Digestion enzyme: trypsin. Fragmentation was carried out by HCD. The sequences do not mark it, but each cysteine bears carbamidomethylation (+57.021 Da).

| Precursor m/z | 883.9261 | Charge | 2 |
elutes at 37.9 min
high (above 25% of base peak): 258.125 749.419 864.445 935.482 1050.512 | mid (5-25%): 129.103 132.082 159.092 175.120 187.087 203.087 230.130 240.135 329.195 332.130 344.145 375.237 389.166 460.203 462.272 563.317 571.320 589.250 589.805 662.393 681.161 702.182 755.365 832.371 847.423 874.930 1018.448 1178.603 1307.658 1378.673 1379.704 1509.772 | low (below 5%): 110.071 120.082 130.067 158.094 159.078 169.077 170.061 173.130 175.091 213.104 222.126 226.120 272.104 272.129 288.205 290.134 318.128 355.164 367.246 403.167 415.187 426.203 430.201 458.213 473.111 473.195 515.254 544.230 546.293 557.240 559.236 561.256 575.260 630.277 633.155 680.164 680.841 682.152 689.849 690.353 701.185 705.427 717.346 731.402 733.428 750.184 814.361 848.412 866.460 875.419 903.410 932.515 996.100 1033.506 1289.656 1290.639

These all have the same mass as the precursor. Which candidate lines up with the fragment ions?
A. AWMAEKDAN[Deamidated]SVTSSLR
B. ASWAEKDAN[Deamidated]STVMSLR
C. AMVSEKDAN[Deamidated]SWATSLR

Best fit: A
Matched fragment ions of the b and y series: 25 for A, 6 for B and 8 for C.

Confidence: 99%
Peak labels:
- y7, 749.419
- b2, 258.125
- y10, 1050.512
- y9, 935.482
- y8, 864.445
- b3, 389.166
- y11, 1178.603
- a2, 230.130
- y14^2+, 755.365
- y13, 1378.673
- y12, 1307.658
- b4, 460.203
- b7, 832.371
- y1, 175.120
- y5, 563.317
- y11^2+, 589.805
- b9, 1018.448
- MAE internal, 332.130
- y6, 662.393
- b5, 589.250
- y4, 462.272
- MA internal, 203.087
- W immonium, 159.092
- precursor-H2O^2+, 874.930
- y3, 375.237
- y8-NH3, 847.423
- y13^2+ isotope, 690.353
- y13^2+, 689.849
- MA-CO internal, 175.091
- b7-H2O, 814.361
- y12-H2O, 1289.656
- y12-NH3, 1290.639
- b8, 903.410
- y15^2+, 848.412
- y7-H2O, 731.402
- precursor-NH3^2+, 875.419
- y2, 288.205
- b6, 717.346
- y5-NH3, 546.293
- WM internal, 318.128
- WM-CO internal, 290.134
- a5, 561.256
- y13-H2O^2+, 680.841
- b10-H2O^2+, 544.230
- y1-NH3, 158.094